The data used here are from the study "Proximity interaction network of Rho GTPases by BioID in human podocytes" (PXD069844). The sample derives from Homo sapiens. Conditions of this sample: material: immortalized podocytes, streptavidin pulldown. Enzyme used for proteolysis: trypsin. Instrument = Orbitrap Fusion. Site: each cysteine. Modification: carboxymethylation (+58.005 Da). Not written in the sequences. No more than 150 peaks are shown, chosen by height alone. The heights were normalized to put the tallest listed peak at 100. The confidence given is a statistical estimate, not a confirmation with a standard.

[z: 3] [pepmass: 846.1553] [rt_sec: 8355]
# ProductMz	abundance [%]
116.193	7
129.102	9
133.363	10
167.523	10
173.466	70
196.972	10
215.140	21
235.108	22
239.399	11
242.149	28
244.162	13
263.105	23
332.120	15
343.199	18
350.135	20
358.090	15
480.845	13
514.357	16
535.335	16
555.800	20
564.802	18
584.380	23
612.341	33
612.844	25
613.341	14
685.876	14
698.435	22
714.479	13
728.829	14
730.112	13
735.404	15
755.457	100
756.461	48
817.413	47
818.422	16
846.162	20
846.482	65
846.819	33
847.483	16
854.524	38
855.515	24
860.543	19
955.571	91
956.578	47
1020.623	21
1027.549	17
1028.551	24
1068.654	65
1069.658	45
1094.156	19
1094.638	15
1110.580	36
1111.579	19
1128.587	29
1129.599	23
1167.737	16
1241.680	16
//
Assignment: [Formyl]-SFSPLKEPLTIQVLTVGNALRPK 0.30 / SFS[Formyl]PLKEPLTIQVLTVGNALRPK 0.30 / S[Formyl]FSPLKEPLTIQVLTVGNALRPK 0.25
The doubt is over which residue is modified.
From protein: A disintegrin and metalloproteinase with thrombospondin motifs 1 (ADAMTS1, Q9UHI8); Protein positions: 813-835; Organism: Homo sapiens
Peak labels, assuming the first: 129.10 is y1-18 | 215.14 is int(LT) | 235.11 is a2 | 242.15 is int(IQ) | 244.16 is y2 | 263.11 is b2 | 332.12 is b3-18 | 343.20 is int(TIQ) | 350.14 is b3 | 555.80 is b10-18^2 | 564.80 is b10^2 | 612.34 is b11-18^2 | 612.84 is b11-18^2 iso1 | 613.34 is b11-18^2 iso2 | 698.44 is y6 | 755.46 is y7 | 756.46 is y7 iso1 | 817.41 is b7 | 818.42 is b7 iso1 | 846.16 is parent^3 | 854.52 is y8 | 860.54 is y16^2 | 955.57 is y9 | 956.58 is y9 iso1 | 1027.55 is b9 | 1068.65 is y10 | 1069.66 is y10 iso1 | 1094.16 is y20^2 | 1110.58 is b10-18 | 1111.58 is b10-18 iso1 | 1128.59 is b10 | 1129.60 is b10 iso1 | 1167.74 is y11 | 1241.68 is b11